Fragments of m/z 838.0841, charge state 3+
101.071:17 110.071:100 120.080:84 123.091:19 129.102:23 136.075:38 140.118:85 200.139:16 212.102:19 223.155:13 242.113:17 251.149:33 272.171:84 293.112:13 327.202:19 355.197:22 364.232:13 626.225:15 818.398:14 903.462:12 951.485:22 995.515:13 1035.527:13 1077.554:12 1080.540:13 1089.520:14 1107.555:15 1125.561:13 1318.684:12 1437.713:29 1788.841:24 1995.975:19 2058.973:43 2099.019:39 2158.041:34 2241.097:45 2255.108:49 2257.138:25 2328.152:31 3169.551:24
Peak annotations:
101.071  Imm-Q
110.071  Imm-H
136.075  Imm-Y
242.113  b3
272.171  y2
327.202  a4
355.197  b4
1437.713  y12
2058.973  y17
2158.041  y18
2328.152  y20
Putative IDs: {"SPGLVDYTLEPLHM[Oxidation]LVESQDPR": "90%"}
Formula: C110H174N28O37S
Precursor error: -0.4 ppm
Matched intensity: 38%
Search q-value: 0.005

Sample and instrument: The sample is from Bos taurus. Which protease was used? None; the peptides were measured undigested.